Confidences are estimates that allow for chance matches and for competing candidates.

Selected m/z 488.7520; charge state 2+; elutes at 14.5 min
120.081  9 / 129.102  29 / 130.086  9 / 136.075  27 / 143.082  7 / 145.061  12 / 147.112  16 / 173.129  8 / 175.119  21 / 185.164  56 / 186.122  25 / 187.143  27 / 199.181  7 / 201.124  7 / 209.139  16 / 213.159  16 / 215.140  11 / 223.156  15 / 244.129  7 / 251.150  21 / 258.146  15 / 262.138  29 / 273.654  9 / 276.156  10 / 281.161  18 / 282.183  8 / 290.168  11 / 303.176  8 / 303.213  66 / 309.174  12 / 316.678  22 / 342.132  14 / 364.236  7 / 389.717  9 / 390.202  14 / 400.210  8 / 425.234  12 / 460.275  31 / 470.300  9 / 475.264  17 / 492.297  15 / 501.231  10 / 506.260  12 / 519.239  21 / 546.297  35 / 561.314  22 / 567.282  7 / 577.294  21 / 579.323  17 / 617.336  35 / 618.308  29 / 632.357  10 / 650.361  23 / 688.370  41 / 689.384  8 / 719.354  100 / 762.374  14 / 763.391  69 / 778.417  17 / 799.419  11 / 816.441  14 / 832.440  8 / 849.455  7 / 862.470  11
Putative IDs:
  SGITVENEK: confident
PTMs: none | Intensity explained: 22% | Observed mass: 975.489 Da | Residues the ladder does not order: S1-G2
Labelled peaks: 147.112 = y1 | 276.156 = y2 | 390.202 = y3 | 519.239 = y4 | 618.308 = y5 | 719.354 = y6 | 832.440 = y7 | 145.061 = b2 | 258.146 = b3 | 129.102 = y1-H2O | 130.086 = y1-NH3 | 501.231 = y4-H2O

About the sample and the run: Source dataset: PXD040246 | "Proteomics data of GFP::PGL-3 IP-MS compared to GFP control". The sample material stems from Caenorhabditis elegans. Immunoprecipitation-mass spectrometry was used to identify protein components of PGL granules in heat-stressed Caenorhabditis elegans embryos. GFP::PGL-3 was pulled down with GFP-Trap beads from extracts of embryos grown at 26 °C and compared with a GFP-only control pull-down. Conditions of this sample: material: embryos; treatment: heat stress (26 °C); extract: GFP-Trap immunoprecipitation. Protein cleavage by trypsin. For these measurements the instrument was Orbitrap Exploris 480 and fragmentation was done by HCD.